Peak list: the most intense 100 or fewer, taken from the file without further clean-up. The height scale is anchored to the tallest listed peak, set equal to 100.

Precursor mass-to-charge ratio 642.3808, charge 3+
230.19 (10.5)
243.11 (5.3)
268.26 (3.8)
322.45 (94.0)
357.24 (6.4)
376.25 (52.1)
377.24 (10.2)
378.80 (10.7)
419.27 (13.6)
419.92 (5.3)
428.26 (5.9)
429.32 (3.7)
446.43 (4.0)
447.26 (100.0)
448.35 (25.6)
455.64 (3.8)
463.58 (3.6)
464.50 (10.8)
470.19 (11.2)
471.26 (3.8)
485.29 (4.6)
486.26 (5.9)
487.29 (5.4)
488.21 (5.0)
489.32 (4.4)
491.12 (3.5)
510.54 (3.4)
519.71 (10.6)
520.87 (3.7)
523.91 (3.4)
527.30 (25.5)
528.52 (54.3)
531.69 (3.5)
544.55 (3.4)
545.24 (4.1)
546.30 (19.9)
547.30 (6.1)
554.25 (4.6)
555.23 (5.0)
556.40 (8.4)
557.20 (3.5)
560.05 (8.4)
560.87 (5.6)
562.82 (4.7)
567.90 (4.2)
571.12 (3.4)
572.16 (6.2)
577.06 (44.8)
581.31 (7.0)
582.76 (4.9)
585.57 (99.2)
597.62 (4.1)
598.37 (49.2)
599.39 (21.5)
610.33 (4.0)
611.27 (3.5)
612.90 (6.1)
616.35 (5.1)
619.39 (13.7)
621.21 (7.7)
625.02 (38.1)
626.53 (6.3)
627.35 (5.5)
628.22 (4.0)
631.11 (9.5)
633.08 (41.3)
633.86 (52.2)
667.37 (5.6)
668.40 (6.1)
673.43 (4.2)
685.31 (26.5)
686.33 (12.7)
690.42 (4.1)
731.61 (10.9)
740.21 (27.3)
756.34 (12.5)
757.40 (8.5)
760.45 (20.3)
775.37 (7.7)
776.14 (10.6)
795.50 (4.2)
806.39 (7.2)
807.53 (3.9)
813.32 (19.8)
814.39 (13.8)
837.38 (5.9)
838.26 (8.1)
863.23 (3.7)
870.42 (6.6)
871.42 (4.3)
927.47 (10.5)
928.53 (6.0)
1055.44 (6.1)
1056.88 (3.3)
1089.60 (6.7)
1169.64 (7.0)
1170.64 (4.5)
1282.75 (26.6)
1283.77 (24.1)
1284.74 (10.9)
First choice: [+229.1629]-PTVASQNQNLPVAK[+229.1629] [firm, 99%]
Chemical formula: C79[13C]8H147N21[15N]2O25
Intensity explained: 60%
Bond coverage: 12 of 13
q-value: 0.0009
Taxon: Homo sapiens
Neutral mass: 1924.121 Da
Residues the ladder does not order: P1-T2
Peak identities: 322.45 = y4^2+, 376.25 = y1, 377.24 = y1 13C, 378.80 = y5^2+, 428.26 = b2, 447.26 = y2, 448.35 = y2 13C, 464.50 = b7^2+, 519.71 = b8-H2O^2+ or b8-NH3^2+, 527.30 = b3, 528.52 = b8^2+, 546.30 = y3, 547.30 = y3 13C, 585.57 = b9^2+, 598.37 = b4, 599.39 = b4 13C, 633.08 = b10-H2O^2+, 667.37 = b5-H2O, 685.31 = b5, 686.33 = b5 13C, 690.42 = b11^2+, 756.34 = y5, 775.37 = b13^2+, 813.32 = b6, 870.42 = y6, 871.42 = y6 13C, 927.47 = b7, 928.53 = b7 13C, 1055.44 = b8, 1169.64 = b9, 1170.64 = b9 13C, 1282.75 = b10, 1283.77 = b10 13C

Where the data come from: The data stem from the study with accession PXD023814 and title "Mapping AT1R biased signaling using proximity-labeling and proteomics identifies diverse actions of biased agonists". The analysed material came from Homo sapiens. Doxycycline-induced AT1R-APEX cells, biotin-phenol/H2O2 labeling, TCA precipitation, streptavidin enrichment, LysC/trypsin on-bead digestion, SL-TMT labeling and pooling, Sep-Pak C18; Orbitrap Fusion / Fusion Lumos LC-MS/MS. Recorded for this sample: material: cells (streptavidin-enriched proximity-labeled proteins); genotype: doxycycline-inducible AT1R-APEX overexpression; extract: biotin-streptavidin enrichment; method: TMT multiplexed labeling, Orbitrap. The digest was prepared with trypsin. Fragmented by CID. Expect fragment mass errors of up to 0.5 m/z.